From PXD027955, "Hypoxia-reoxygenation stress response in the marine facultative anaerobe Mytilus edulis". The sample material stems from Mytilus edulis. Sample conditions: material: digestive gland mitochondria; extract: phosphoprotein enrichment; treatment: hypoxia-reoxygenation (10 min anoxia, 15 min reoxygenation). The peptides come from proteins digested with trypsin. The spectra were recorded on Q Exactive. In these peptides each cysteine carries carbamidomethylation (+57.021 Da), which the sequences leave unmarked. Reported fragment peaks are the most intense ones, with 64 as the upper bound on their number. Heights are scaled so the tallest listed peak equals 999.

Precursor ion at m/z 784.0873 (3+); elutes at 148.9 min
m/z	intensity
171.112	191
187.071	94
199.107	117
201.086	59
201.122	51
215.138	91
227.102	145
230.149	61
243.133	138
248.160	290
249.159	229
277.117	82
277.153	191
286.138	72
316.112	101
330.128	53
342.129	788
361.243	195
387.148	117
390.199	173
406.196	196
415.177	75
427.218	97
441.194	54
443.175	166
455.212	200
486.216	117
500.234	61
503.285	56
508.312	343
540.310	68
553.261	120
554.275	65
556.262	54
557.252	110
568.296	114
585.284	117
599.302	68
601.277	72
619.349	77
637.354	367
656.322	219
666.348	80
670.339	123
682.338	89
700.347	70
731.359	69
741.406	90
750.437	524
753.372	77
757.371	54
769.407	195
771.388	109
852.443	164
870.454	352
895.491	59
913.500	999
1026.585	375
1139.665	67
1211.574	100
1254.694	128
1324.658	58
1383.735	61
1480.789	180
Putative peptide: AVVGEEALTPEDLLYLEFLTK (99%)
PTMs: none; Molecular formula: C109H172N22O35; Monoisotopic mass: 2349.2355 Da; Mass error: +1.9 ppm; Matched intensity: 84%; Backbone bonds with an ion: 15 of 20; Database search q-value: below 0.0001; Protein match: Vacuolar proton pump subunit B (MEDL_8795, A0A8S3QEM3); Residues: 424-444; Observed mass: 2349.240 Da
Peak labels: 171.11 = b2; 187.07 = GE internal; 199.11 = TP internal; 201.09 = EA internal; 215.14 = LT internal; 227.10 = PE internal; 230.15 = y2-H2O; 243.13 = LE internal; 248.16 = y2; 249.16 = LY-CO internal; 277.12 = EF internal; 277.15 = LY internal; 286.14 = VGE internal; 316.11 = GEE internal; 330.13 = EEA internal; 342.13 = PED internal; 361.24 = y3; 387.15 = GEEA internal; 390.20 = LEF internal; 406.20 = YLE internal; 443.18 = TPED internal; 455.21 = PEDL internal; 503.29 = LEFL internal; 508.31 = y4; 553.26 = YLEF internal; 568.30 = PEDLL internal; 585.28 = b6; 619.35 = y5-H2O; 637.35 = y5; 656.32 = b7; 731.36 = PEDLLY internal; 750.44 = y6; 769.41 = b8; 852.44 = b9-H2O; 870.45 = b9; 895.49 = y7-H2O; 913.50 = y7; 1026.59 = y8; 1139.67 = y9; 1211.57 = b12; 1254.69 = y10; 1324.66 = b13; 1383.74 = y11; 1480.79 = y12